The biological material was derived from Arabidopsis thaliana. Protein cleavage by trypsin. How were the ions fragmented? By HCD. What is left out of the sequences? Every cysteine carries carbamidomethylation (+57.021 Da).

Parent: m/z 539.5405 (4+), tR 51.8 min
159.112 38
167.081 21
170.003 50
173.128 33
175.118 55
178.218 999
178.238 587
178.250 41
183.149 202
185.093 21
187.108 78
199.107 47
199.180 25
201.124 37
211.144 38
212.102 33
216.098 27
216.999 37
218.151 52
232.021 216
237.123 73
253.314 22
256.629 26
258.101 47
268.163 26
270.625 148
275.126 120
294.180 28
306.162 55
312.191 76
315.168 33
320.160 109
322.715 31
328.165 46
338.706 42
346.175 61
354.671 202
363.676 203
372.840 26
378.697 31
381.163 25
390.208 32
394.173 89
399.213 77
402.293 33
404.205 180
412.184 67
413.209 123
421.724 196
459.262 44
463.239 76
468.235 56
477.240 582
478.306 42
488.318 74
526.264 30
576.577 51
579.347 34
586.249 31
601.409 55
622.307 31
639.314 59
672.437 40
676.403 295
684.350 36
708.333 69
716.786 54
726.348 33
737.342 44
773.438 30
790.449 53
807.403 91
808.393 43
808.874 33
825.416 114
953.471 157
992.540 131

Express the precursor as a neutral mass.
2154.133 Da = 4 × (m/z − 1.00728).

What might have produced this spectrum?
#1 HHHQVSVQPITTNPTFLAK (0.99)

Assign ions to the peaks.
[(218.151, "y2"), (478.306, "y4"), (579.347, "y5"), (676.403, "y6"), (338.706, "y6 2+"), (790.449, "y7"), (992.540, "y9"), (275.126, "b2"), (412.184, "b3"), (270.625, "b4 2+"), (639.314, "b5"), (320.160, "b5 2+"), (726.348, "b6"), (363.676, "b6 2+"), (825.416, "b7"), (413.209, "b7 2+"), (953.471, "b8"), (477.240, "b8 2+"), (526.264, "b14 3+"), (201.124, "y2-NH3"), (394.173, "b3-H2O"), (708.333, "b6-H2O"), (354.671, "b6-H2O 2+"), (807.403, "b7-H2O"), (808.393, "b7-NH3"), (404.205, "b7-H2O 2+"), (468.235, "b8-H2O 2+"), (159.112, "internal VS-CO"), (183.149, "internal PI-CO"), (187.108, "internal VS"), (199.107, "internal PT"), (211.144, "internal PI"), (212.102, "internal NP"), (216.098, "internal TN"), (294.180, "internal PIT-H2O"), (312.191, "internal PIT"), (315.168, "internal QVS"), (328.165, "internal PTF-H2O"), (346.175, "internal PTF"), (459.262, "internal PTFL")]

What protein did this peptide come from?
Trihelix transcription factor GT-2 (GT-2, Q39117), residues 176 to 194; the same sequence is also encoded elsewhere (other genes: 1).

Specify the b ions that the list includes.
b2, b3, b4, b5, b6, b7, b8 and b14.

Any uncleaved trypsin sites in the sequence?
None were missed.